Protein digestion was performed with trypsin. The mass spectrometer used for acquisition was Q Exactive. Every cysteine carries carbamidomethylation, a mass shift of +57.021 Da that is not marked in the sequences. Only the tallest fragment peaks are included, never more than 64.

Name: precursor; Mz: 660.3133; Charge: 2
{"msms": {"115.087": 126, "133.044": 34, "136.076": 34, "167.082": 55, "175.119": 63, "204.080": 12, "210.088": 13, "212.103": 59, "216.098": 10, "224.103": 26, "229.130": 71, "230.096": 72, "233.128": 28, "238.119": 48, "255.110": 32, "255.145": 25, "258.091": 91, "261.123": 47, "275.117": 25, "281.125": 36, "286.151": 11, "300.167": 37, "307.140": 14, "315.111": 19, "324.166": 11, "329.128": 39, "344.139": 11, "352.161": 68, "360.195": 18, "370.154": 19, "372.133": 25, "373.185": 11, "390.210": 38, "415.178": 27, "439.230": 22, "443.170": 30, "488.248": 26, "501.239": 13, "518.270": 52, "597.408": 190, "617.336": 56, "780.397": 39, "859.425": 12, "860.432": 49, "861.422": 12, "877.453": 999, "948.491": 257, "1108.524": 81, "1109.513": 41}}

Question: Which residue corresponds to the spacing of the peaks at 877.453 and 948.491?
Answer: Gap 71.038: alanine (A), residue mass 71.037.

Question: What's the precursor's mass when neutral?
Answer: 1318.612 Da, obtained as 2 × (m/z − 1.00728).

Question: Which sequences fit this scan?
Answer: GGPCAPYVQSQR (prob. 99%)

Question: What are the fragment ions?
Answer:
ion	m/z
Imm-C(cam)	133.044
Imm-Y	136.076
y1	175.119
b3	212.103
internal-QS	216.098
internal-PC-CO	230.096
internal-PY-CO	233.128
internal-PC	258.091
internal-PY	261.123
y2-NH3	286.151
internal-GPC	315.111
internal-PCA	329.128
a4	344.139
b4	372.133
y3-NH3	373.185
y3	390.210
a5	415.178
y7²⁺	439.230
b5	443.170
internal-PYVQ	488.248
y4-NH3	501.239
y4	518.270
y5	617.336
y6	780.397
y7-NH3	860.432
y7	877.453
y8	948.491
y9	1108.524